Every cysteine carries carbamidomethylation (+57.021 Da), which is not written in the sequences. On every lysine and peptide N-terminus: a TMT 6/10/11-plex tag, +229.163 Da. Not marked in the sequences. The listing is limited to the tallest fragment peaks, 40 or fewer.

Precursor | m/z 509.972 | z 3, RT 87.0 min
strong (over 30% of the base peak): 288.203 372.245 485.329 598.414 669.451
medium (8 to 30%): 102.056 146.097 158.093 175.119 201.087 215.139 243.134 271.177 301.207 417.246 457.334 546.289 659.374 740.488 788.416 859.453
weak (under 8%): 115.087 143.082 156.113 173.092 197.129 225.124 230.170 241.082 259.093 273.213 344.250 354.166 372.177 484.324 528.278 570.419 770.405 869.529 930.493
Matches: {"AALLAAELEELR": "99%"}
Modifications: only the fixed ones
Cleavages seen: 11 of 11
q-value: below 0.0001
Organism: Mus musculus
Neutral mass: 1526.894 Da
Labelled peaks: y1 +R (175.12); y2 +L (288.20); y3 +E (417.25); y4 +E (546.29); y5 +L (659.37); y6 +E (788.42); y7 +A (859.45); y8 +A (930.49); b1 +A (301.21); b2 +A (372.25); b3 +L (485.33); b4 +L (598.41); b5 +A (669.45); b6 +A (740.49); b7 +E (869.53); y1-NH3 (158.09); y2-NH3 (271.18); y4-H2O (528.28); y6-H2O (770.41); a1 (273.21); a2 (344.25); a3 (457.33); a4 (570.42); int AA-CO (115.09); int AA (143.08); int AE-CO (173.09); int AE (201.09); int EL-CO (215.14); int EL-H2O (225.12); int EE-H2O (241.08); int EL (243.13); int EE (259.09); int ELE-H2O (354.17); int ELE (372.18); immonium E (102.06); intact tag (230.17)

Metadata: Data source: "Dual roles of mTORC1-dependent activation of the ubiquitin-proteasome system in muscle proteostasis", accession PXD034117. Sample source (organism): Mus musculus. Sample details: material: skeletal muscle. Proteins were subjected to digestion with trypsin. Spectra from Q Exactive HF.